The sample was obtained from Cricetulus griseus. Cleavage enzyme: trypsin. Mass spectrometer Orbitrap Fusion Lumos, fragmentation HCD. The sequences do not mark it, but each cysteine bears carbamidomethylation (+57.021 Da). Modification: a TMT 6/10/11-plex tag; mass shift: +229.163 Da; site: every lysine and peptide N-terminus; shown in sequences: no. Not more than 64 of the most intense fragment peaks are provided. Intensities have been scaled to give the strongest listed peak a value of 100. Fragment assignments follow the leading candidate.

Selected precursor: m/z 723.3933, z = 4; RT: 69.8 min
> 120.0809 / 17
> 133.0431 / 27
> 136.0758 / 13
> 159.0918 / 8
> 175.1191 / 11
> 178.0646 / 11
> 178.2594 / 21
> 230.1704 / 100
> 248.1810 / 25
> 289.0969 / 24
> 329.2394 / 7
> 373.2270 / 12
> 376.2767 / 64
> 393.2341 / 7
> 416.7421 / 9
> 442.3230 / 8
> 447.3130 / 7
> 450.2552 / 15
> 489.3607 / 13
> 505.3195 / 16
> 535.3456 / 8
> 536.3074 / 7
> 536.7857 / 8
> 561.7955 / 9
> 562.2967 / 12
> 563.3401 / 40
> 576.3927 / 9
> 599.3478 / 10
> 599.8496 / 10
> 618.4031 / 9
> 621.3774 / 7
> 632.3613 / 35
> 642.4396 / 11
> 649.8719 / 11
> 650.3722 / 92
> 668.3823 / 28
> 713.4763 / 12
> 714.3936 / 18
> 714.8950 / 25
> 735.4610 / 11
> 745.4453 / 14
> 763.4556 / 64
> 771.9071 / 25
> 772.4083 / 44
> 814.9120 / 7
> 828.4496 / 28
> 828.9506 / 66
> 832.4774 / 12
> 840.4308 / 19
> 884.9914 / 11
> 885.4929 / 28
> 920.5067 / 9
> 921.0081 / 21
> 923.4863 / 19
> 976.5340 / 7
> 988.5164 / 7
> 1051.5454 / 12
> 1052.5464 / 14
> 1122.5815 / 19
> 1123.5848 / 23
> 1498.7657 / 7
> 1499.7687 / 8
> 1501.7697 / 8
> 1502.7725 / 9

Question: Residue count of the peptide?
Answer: The peptide is 19 residues long.

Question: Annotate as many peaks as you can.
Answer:
376.2767  y(1) +K
505.3195  y(2) +E
668.3823  y(3) +Y
840.4308  y(5) +GD
599.3478  y(6)++ +K
649.8719  y(7)++ +T
714.3936  y(8)++ +E
771.9071  y(9)++ +D
828.4496  y(10)++ +L
884.9914  y(11)++ +I
920.5067  y(12)++ +A
393.2341  b(1) +Y
450.2552  b(2) +G
563.3401  b(3) +I
650.3722  b(4) +S
763.4556  b(5) +L
923.4863  b(6) +C
1051.5454  b(7) +Q
1122.5815  b(8) +A
632.3613  b(4)-H2O
745.4453  b(5)-H2O
535.3456  a(3)
735.4610  a(5)
289.0969  CQ internal
133.0431  C(cam) immonium
136.0758  Y immonium
230.1704  tag ion
599.8496  y(6)++ iso1
714.8950  y(8)++ iso1
772.4083  y(9)++ iso1
1052.5464  b(7) iso1
1123.5848  b(8) iso1

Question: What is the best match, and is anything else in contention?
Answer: YGISLCQAILDETKGDYEK
Est. probability: 99%

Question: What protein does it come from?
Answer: Annexin (Anxa1, G3I5L3), residues 319 to 337.

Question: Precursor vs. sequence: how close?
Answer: The deviation from the calculated m/z of 723.3923 is +1.3 ppm.

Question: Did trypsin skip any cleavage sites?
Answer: Uncut after K14; total 1.

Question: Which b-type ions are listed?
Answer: b1, b2, b3, b4, b5, b6, b7 and b8.